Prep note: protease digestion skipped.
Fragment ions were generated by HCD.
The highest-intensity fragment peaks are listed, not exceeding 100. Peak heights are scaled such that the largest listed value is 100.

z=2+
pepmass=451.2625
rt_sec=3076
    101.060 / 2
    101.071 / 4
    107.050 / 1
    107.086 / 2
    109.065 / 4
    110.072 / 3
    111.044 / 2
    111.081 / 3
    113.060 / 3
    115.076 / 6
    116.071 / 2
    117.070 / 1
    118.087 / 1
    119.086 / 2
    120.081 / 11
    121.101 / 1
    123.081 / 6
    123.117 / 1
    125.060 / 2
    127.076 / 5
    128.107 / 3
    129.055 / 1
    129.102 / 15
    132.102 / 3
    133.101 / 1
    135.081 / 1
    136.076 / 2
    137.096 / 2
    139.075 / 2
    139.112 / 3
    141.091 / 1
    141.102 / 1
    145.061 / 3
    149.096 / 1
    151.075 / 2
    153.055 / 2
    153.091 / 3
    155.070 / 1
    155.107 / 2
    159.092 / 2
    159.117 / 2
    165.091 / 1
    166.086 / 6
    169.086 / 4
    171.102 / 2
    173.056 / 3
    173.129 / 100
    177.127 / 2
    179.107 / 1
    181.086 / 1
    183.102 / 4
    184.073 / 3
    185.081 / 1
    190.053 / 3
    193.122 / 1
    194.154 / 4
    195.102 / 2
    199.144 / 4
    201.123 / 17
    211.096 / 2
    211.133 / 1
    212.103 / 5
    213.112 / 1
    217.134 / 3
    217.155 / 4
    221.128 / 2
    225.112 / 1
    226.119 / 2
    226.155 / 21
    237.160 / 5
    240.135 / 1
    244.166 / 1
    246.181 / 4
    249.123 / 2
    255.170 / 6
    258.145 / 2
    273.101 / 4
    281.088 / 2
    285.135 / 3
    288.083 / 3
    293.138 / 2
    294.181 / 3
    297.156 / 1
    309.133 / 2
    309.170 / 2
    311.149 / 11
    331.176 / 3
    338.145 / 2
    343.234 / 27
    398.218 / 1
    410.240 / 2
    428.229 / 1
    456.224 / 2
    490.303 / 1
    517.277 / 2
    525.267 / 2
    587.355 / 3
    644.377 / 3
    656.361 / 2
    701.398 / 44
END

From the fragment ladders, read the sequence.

The precursor has m/z 451.2625 and charge 2+, which gives a neutral mass of 900.510 Da.

y-ion ladder, read starting at the C-terminus, from H2O plus a proton (19.018):
y1 118.087: +99.069 = V
y2 246.181: +128.094 = K
y3 343.234: +97.053 = P
y4 490.303: +147.069 = F
y5 587.355: +97.052 = P
y6 644.377: +57.022 = G
y7 701.398: +57.021 = G
Taking the last y ion from MH+ leaves 200.12 = possibly L/I + S, or T + V (order not shown)

Stepping through the b ions from the N-terminus, beginning from a proton (1.007):
b2 201.123: +200.116 = possibly L/I + S, or T + V (order not shown)
b3 258.145: +57.022 = G

From these steps alone: <200.116>GGPFPKV.

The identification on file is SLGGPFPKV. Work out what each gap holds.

- SL: calculated 200.116, observed 200.116
Whole peptide: calculated 900.507 Da, measured 900.510.

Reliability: firm
What each peak is:
y1	118.087
imm. F	120.081
a2	173.129
b2	201.123
internal GGP	212.103
internal PK	226.155
b3-18	240.135
y2	246.181
b3	258.145
y5^2+	294.181
b4-18	297.156
y3	343.234
y4	490.303
y5	587.355
y6	644.377
y7	701.398